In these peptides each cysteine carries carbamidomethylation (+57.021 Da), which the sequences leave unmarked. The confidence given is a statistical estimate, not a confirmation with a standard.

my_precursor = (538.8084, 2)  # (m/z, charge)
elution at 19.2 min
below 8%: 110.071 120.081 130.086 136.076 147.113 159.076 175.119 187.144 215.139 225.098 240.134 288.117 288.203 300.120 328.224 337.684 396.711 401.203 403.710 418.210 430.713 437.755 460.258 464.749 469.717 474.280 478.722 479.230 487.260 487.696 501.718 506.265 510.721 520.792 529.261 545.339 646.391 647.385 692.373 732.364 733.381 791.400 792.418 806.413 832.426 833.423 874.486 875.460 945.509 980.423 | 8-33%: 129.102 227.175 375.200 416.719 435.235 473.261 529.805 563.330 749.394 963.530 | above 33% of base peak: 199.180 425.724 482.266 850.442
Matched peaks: 175.119 -> y1 +R; 435.235 -> y3 +PY; 563.330 -> y4 +K; 692.373 -> y5 +E; 749.394 -> y6 +G; 375.200 -> y6(2+); 850.442 -> y7 +T; 425.724 -> y7(2+); 963.530 -> y8 +L; 482.266 -> y8(2+); 227.175 -> b2 +IL; 328.224 -> b3 +T; 418.210 -> y3-NH3; 337.684 -> y5-H2O(2+); 732.364 -> y6-NH3; 832.426 -> y7-H2O; 833.423 -> y7-NH3; 416.719 -> y7-H2O(2+); 945.509 -> y8-H2O; 473.261 -> y8-H2O(2+); 199.180 -> a2; 529.805 -> precursor-H2O(2+); 159.076 -> TG internal; 187.144 -> LT-CO internal; 215.139 -> LT internal; 288.117 -> TGE internal; 401.203 -> LTGE internal; 136.076 -> immonium Y
Match: ILTGEKPYR
How sure: 99%
Alternative assignments: -
Modifications: none
Elemental formula: C49H81N13O14
Calculated mass: 1075.6026 Da
Explained intensity: 83%
Bond coverage: 7 of 8
Measured neutral mass: 1075.602 Da

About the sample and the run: These are HCD spectra. Source: synthetic peptides.